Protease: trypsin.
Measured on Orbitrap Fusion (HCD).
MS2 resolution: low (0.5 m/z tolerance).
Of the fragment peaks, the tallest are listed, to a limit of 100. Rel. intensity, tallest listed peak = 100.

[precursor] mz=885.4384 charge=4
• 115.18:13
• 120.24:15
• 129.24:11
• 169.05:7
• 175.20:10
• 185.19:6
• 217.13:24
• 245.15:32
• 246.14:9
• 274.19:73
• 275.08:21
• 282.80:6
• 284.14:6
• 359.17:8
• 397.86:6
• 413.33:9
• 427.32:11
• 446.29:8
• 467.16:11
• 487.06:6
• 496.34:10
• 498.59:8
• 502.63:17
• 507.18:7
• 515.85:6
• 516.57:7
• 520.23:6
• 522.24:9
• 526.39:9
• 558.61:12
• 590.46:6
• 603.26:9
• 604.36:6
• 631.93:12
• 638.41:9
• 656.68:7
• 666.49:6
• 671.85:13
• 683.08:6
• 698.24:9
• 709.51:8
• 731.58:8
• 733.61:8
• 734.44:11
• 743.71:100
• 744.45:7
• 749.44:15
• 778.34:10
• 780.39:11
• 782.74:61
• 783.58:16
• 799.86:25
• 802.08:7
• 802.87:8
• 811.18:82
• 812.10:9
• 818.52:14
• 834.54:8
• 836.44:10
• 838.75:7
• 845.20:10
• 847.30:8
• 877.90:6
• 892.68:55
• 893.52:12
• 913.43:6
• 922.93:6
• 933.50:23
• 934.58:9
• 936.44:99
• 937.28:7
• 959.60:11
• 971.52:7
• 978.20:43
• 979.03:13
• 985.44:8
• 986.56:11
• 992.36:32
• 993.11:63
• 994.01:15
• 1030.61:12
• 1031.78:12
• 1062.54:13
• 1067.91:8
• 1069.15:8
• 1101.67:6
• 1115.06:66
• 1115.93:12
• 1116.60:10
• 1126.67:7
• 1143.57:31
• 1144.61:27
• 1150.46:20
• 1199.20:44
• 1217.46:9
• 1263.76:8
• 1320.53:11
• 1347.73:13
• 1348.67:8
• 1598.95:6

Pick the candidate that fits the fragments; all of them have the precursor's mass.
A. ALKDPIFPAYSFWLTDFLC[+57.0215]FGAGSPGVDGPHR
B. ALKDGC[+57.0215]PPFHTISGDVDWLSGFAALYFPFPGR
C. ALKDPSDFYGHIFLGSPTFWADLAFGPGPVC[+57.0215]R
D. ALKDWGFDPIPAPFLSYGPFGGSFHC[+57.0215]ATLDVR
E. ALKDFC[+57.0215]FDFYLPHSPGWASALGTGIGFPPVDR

Select D (ALKDWGFDPIPAPFLSYGPFGGSFHC[+57.0215]ATLDVR). Matched ions (b and y): 11 for A, 13 for B, 9 for C, 28 for D and 10 for E.

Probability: 99%
Marked peaks:
immonium F: 120.24
y1: 175.20
b2: 185.19
y2: 274.19
b9^2: 515.85
y5: 603.26
y11^2: 631.93
y20^3: 743.71
y14^2: 782.74
y15^2: 811.18
b7: 818.52
y7: 834.54
y16^2: 892.68
b8: 933.50
b8 13C: 934.58
y8: 971.52
y18^2: 992.36
b9: 1030.61
b10-17: 1126.67
b10: 1143.57
b10 13C: 1144.61
y21^2: 1150.46